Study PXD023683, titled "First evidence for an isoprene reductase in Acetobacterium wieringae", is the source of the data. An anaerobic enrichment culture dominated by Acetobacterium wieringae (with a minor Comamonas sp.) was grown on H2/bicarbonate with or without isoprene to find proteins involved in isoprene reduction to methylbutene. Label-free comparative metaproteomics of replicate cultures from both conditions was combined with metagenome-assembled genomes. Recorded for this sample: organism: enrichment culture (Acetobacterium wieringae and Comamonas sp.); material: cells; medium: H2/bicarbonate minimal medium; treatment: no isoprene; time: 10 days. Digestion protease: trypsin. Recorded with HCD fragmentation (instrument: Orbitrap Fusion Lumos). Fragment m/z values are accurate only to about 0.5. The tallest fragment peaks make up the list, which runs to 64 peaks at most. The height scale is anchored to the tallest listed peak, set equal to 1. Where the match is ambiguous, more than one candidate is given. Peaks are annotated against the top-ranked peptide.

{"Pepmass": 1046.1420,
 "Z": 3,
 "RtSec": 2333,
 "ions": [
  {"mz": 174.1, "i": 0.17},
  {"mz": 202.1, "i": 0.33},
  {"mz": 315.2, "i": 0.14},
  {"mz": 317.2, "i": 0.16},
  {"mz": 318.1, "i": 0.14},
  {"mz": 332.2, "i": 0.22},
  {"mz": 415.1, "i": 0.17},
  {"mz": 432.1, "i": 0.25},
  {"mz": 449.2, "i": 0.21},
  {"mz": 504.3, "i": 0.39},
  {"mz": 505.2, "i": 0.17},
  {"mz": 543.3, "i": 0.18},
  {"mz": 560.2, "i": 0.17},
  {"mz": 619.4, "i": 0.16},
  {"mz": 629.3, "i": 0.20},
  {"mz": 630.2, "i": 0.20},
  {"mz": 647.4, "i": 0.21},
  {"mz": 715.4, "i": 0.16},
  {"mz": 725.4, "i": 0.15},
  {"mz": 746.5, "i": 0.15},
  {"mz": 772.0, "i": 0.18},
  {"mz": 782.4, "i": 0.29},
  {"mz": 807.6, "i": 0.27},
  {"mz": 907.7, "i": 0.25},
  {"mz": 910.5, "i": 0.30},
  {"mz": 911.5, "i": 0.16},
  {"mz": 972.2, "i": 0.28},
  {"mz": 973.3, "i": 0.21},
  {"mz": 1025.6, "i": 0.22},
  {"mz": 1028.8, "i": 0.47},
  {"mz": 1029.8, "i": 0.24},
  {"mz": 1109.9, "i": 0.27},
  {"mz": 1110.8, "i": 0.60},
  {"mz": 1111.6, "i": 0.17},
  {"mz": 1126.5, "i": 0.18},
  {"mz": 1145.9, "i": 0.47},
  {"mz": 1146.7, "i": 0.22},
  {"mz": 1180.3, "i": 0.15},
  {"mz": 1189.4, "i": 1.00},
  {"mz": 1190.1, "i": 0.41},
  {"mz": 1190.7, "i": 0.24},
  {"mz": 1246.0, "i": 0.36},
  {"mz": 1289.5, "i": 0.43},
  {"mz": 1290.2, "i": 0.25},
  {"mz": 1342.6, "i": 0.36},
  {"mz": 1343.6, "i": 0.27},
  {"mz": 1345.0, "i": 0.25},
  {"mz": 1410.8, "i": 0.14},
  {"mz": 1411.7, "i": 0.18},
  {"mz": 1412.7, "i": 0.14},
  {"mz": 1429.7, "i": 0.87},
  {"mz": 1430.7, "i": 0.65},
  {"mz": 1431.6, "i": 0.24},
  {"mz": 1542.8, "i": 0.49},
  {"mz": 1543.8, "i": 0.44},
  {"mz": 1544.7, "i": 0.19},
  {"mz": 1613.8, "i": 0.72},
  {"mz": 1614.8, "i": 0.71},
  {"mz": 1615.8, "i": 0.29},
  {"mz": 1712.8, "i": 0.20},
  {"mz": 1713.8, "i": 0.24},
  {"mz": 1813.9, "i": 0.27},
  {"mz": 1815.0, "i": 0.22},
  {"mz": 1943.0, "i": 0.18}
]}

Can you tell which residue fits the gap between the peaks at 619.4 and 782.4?
With a residue mass of 163.1, tyrosine (Y) matches the gap of 163.0.

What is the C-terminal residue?
K = lysine.

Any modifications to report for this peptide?
No modifications to list.

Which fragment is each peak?
332.2 → y3 +QGK
504.3 → y5 +GD
619.4 → y6 +D
782.4 → y7 +Y
910.5 → y8 +K
1025.6 → y9 +D
1126.5 → y10 +T
1342.6 → y12 +SE
1429.7 → y13 +S
715.4 → y13^2
1542.8 → y14 +L
772.0 → y14^2
1613.8 → y15 +A
807.6 → y15^2
1712.8 → y16 +V
1813.9 → y17 +T
907.7 → y17^2
1943.0 → y18 +E
972.2 → y18^2
1028.8 → y19^2 +L
1109.9 → y20^2 +Y
1145.9 → y21^2 +A
1189.4 → y22^2 +S
1246.0 → y23^2 +L
1289.5 → y24^2 +S
1410.8 → y26^2 +DQ
202.1 → b2 +NS
317.2 → b3 +D
432.1 → b4 +D
560.2 → b5 +Q
647.4 → b6 +S
315.2 → y3-NH3
1411.7 → y13-H2O
1180.3 → y22-H2O^2
415.1 → b4-NH3
543.3 → b5-NH3
629.3 → b6-H2O
174.1 → a2
505.2 → y5 M+1
911.5 → y8 M+1
1343.6 → y12 M+1
1412.7 → y13-H2O M+1
1430.7 → y13 M+1
1543.8 → y14 M+1
1614.8 → y15 M+1
1713.8 → y16 M+1
1815.0 → y17 M+1

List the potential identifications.
NSDDQSLSAYLETVALSSETDKYDGDQGK (confident, 99%)

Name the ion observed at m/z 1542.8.
That peak, m/z 1542.8, is y14: the last 14 residues (LSSETDKYDGDQGK), charge 1+.

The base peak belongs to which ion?
The m/z 1189.4 peak is y22^2, meaning the last 22 residues (SAYLETVALSSETDKYDGDQGK), charge 2+.

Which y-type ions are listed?
y3, y5, y6, y7, y8, y9, y10, y12, y13, y14, y15, y16, y17, y18, y19, y20, y21, y22, y23, y24 and y26.